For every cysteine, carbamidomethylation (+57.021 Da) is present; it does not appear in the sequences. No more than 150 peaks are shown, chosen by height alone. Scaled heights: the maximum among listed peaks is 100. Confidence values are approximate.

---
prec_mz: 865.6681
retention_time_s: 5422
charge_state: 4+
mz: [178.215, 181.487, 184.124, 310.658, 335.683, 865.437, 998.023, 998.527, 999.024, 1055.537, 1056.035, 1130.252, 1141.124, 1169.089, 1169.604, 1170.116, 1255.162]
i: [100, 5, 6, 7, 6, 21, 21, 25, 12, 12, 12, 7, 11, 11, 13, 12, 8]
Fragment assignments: 998.023 (y15^2+), 1055.537 (y16^2+), 1169.089 (y19^2+), 998.527 (y15^2+ 13C), 999.024 (y15^2+ 13C2), 1056.035 (y16^2+ 13C)
Candidate: [+42.0106]-MDSSSSSSAAGLGAVDPQLQHFIEVETQK[+114.0429]QR - weak, 60%
Observed mass: 3458.643 Da

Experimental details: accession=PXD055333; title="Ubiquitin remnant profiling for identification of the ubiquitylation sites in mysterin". This one is from Homo sapiens. Conditions of this sample: strain: HEK293T; material: cells; genotype: mysterin RING finger and ATPase mutant (H4014N/K2426A/K2775A) overexpression; extract: K-ε-GG ubiquitin remnant peptide enrichment. Enzymatic digestion was performed using trypsin. Fragmentation: HCD; instrument: Orbitrap Fusion Lumos.